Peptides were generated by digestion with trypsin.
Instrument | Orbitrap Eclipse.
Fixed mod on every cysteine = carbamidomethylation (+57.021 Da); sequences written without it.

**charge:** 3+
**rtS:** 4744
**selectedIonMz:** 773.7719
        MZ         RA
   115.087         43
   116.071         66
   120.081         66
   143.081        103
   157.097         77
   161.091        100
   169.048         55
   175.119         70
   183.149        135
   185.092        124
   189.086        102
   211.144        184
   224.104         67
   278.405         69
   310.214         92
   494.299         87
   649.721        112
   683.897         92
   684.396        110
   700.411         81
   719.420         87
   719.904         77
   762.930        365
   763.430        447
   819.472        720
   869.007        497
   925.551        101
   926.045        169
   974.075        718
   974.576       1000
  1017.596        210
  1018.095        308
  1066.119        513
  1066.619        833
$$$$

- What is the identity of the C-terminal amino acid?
  R, arginine.

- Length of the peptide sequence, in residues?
  It has 23 residues.

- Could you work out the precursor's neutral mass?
  The expression (m/z − 1.00728) × 3 evaluates to 2318.294 Da.

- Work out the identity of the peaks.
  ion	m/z
y1 +R	175.119
y13++	683.897
y14++ +A	719.420
y15++ +S	762.930
y16++ +L	819.472
y17++ +V	869.007
y18++ +I	925.551
y19++ +P	974.075
y20++ +S	1017.596
y21++ +P	1066.119
b2 +ST	189.086
a2	161.091
int(PS-CO)	157.097
int(PI-CO)	183.149
int(PS)	185.092
int(PI)	211.144
int(PIV)	310.214
int(PSPIV)	494.299
y13++ isotope	684.396
y15++ isotope	763.430
y18++ isotope	926.045
y19++ isotope	974.576
y20++ isotope	1018.095
y21++ isotope	1066.619

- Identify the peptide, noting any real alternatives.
  * STPSPIVLSAGRAPSVVVSPIER, 99%